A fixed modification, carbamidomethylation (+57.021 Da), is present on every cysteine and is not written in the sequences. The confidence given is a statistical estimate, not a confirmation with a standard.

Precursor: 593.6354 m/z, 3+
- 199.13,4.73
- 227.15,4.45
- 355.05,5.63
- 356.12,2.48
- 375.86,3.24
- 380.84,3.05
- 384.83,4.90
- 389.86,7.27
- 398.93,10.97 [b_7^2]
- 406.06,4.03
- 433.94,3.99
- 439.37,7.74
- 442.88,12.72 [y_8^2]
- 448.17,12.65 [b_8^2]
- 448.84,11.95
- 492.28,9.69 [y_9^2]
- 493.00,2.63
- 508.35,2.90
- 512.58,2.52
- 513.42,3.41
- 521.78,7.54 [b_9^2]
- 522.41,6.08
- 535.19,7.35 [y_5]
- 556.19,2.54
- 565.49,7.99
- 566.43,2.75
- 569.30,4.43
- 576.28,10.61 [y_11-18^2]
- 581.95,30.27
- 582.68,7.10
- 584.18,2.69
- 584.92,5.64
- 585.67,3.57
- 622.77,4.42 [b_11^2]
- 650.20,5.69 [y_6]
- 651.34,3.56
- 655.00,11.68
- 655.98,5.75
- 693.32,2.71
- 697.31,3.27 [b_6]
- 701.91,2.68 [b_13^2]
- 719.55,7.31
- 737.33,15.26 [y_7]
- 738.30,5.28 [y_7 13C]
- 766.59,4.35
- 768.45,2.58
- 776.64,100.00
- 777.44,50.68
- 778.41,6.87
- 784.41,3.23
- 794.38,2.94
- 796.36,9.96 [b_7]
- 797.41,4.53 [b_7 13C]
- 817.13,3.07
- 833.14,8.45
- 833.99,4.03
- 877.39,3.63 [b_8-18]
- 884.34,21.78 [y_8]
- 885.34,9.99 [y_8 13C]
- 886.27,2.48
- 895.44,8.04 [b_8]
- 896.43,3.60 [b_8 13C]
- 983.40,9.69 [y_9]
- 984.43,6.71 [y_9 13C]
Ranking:
* EIRPNSVVFSDGTETK	99%
Elemental formula: C76H123N21O28; Share of listed intensity explained: 34%; Bonds covered: 7 of 15; Source protein: Flavin-containing monooxygenase (KP509_34G041100, A0A8T2QKK6); Position in protein: 475-490; Observed mass: 1777.884 Da

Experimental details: Organism: Ceratopteris richardii. Conditions of this sample: run type: fraction series; material: frond extract; extract: native extract, size exclusion chromatography. The digestion used trypsin. Spectra from Orbitrap Fusion. Low-resolution MS/MS; allow 0.5 m/z on fragment masses.